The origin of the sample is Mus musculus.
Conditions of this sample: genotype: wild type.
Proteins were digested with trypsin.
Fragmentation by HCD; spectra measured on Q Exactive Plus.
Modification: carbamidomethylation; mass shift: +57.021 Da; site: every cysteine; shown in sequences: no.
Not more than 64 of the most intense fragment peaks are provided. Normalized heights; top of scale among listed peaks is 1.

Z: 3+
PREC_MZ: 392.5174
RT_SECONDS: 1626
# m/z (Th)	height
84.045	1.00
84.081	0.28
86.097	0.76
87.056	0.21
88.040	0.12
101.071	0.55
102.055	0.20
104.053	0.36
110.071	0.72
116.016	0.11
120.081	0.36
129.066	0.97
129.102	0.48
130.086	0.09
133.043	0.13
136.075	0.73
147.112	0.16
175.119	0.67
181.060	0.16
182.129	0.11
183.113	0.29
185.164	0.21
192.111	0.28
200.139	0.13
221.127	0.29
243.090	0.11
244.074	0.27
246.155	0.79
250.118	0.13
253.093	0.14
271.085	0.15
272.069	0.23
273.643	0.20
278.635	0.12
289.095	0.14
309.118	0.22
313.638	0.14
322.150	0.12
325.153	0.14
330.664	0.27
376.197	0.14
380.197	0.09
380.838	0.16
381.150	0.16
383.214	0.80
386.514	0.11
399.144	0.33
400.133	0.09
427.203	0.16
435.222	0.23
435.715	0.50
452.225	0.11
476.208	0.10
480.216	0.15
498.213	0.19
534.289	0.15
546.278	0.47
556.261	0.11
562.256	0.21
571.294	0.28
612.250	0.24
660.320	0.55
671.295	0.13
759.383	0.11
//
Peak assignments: y1 175.119, y2 246.155, y3 383.214, y3^2 192.111, y4 546.278, y4^2 273.643, y5 660.320, y5^2 330.664, y6 759.383, y6^2 380.197, b2 289.095, y5-NH3^2 322.150, y7-NH3^2 435.715, b2-H2O 271.085, b2-NH3 272.069, b3-H2O 399.144, b4-H2O 498.213, b5-H2O 612.250, a1 101.071, prec-H2O^3 386.514, Imm-Q-NH3 84.045, Imm-N 87.056, Imm-H 110.071, Imm-C(cam) 133.043, Imm-Y 136.075
Peptide: QCQVNYHAR (99%)
PTMs: only the fixed ones
Elemental formula: C48H74N18O15S
Calculated monoisotopic mass: 1174.5302 Da
Mass error: +0.2 ppm
Bonds covered: 7 of 8
Protein match: Mitochondrial outer membrane protein SLC25A46 (Slc25a46, Q9CQS4)
Location: 126-134
Residues the ladder does not order: Q1-C2